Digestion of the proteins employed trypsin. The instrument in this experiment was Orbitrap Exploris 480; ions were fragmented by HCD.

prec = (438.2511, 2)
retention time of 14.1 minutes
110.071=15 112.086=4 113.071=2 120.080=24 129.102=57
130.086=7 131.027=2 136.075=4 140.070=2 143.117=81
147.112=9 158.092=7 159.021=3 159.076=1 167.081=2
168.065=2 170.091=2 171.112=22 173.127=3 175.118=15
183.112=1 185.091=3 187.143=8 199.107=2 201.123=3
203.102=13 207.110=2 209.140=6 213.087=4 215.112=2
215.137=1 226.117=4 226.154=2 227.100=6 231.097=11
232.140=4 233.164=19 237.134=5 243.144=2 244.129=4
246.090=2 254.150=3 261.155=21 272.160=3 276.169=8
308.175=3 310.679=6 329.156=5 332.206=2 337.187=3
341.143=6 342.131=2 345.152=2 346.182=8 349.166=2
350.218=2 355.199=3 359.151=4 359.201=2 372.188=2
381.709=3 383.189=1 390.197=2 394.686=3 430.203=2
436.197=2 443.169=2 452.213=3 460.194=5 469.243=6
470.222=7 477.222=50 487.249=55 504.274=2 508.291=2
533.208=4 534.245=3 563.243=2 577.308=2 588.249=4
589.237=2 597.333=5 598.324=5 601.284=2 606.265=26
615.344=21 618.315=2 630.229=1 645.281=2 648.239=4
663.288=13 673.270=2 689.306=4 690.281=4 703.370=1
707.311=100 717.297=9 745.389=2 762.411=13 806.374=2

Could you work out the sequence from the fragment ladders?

The precursor has m/z 438.2511 and charge 2+, which gives a neutral mass of 874.488 Da.

y fragments, read from the C-terminus, starting with one water and one proton (19.018):
y1 147.112: +128.094 = K
y3 390.197: +243.085 = a gap, perhaps D + Q, or E + N, or G + W
y4 487.249: +97.052 = P
y6 762.411: +275.162 = a gap, perhaps F + K
From the final y ion to the whole peptide (MH+): 113.08 = L/I

b-ion ladder, read starting at the N-terminus, from a single proton (1.007):
b2 261.155: +260.148 = a gap, perhaps F + L/I
b? 615.344: +354.189 = a gap that this step does not resolve
From the last b ion up to MH+ less water: 242.14 = a gap, perhaps E + L/I, or K + N

Given the precursor mass, the b ion at 261.155 and the y ion at 762.411 break bonds that are 147.06 apart: F
Given the precursor mass, the b ion at 261.155 and the y ion at 487.249 break bonds that are 128.10 apart: K
Given the precursor mass, the b ion at 615.344 and the y ion at 390.197 break bonds that are 129.04 apart: E
Given the precursor mass, the b ion at 615.344 and the y ion at 147.112 break bonds that are 114.05 apart: N

Peptide matched to the spectrum: IFKPENK, computed mass 874.491 Da. Caveat: nothing in these steps tells L from I.

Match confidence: 98%
Explained peaks:
147.112 y1
390.197 y3
487.249 y4
244.129 y4^2+
762.411 y6
381.709 y6^2+
261.155 b2
615.344 b5
308.175 b5^2+
129.102 y1-H2O
130.086 y1-NH3
243.144 y2-H2O
372.188 y3-H2O
469.243 y4-H2O
470.222 y4-NH3
745.389 y6-NH3
597.333 b5-H2O
598.324 b5-NH3
233.164 a2
341.143 internal PEN
120.080 imm(F)